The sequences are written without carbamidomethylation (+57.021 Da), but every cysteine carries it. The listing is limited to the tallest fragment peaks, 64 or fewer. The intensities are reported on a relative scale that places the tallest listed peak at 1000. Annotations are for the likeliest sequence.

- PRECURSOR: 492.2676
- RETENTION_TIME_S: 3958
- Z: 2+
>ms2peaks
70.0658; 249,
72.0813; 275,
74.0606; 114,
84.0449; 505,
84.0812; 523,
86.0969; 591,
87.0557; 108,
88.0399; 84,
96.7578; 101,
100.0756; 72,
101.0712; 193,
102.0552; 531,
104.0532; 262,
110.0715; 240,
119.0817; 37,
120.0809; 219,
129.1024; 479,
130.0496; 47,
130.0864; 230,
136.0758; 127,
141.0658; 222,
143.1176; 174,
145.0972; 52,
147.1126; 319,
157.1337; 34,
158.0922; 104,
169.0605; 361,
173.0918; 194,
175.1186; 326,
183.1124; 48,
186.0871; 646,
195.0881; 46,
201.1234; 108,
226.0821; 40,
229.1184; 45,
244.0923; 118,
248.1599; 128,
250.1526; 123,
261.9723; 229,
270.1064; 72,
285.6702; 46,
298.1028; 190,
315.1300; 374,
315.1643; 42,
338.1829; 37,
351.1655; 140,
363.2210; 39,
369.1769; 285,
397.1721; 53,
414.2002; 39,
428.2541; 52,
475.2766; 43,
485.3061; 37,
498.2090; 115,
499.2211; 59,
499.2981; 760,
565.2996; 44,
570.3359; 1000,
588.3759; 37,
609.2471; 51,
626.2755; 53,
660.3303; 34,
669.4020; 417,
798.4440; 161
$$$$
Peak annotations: y1 +R (175.1186), y4 +PNI (499.2981), y4^2+ (250.1526), y5 +A (570.3359), y5^2+ (285.6702), y6 +V (669.4020), y7 +E (798.4440), b2 +AN (186.0871), b3 +E (315.1300), b4 +V (414.2002), b2-17 (169.0605), b3-17 (298.1028), b4-17 (397.1721), a2 (158.0922), int(EV-28) (201.1234), int(NE-18) (226.0821), int(EV) (229.1184), int(NE) (244.0923), Imm-P (70.0658), Imm-V (72.0813), Imm-E-18 (84.0449), Imm-L/I (86.0969), Imm-N (87.0557), Imm-E (102.0552)
Assignment: ANEVAPNIR
Reliability: 99%
Mods: none
Elemental formula: C41H70N14O14
Theoretical neutral mass: 982.5196 Da
Mass error: +1.1 ppm
Cleavages seen: 5 of 8
Observed mass: 982.521 Da

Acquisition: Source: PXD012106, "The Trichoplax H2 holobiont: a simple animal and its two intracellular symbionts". Species: Trichoplax sp. H2. Experimental condition: material: whole animals. The digest was prepared with trypsin. Measured on Q Exactive (HCD).